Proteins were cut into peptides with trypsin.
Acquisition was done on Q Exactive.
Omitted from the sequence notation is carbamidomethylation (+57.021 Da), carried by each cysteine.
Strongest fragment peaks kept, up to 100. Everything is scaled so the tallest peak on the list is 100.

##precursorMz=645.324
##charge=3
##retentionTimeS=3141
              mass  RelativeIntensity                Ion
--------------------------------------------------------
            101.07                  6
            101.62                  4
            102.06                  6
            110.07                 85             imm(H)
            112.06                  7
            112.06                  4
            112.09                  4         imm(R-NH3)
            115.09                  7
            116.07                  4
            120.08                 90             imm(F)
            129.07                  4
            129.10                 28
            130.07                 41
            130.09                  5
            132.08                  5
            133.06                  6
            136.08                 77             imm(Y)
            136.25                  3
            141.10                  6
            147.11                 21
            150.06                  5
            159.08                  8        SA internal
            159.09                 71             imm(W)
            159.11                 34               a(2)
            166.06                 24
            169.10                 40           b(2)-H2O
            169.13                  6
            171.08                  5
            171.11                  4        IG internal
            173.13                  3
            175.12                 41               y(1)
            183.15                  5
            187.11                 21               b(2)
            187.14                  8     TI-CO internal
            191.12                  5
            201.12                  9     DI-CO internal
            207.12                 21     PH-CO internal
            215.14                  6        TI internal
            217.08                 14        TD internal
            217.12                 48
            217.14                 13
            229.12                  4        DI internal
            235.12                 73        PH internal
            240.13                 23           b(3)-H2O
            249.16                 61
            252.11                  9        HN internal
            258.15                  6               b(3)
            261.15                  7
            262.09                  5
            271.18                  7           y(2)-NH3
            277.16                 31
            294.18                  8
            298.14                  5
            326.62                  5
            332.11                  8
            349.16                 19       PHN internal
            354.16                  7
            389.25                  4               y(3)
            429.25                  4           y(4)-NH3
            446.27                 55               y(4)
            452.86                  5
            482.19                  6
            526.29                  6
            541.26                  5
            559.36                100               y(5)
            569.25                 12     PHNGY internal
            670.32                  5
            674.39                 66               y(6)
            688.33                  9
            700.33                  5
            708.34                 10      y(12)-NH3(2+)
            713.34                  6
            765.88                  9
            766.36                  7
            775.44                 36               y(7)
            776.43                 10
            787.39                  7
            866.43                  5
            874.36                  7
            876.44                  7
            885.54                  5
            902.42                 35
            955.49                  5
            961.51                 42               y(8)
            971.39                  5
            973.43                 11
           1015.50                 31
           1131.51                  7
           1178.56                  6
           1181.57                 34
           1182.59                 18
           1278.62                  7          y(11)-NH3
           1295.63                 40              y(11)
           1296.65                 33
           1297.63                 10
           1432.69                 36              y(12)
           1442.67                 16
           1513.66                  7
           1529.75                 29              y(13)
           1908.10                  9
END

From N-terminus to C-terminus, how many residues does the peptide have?
17 amino acid residues.

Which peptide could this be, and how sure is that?
VSAFPHNGYWTDIGTIR, probability 99%

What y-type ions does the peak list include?
y1, y3, y4, y5, y6, y7, y8, y11, y12 and y13.

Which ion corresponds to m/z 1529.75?
It is y(13) at m/z 1529.75: the last 13 residues (PHNGYWTDIGTIR), charge 1+.

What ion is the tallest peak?
m/z 559.36 is identified as y(5), representing the last 5 residues (IGTIR), charge 1+.

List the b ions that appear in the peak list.
b2 and b3.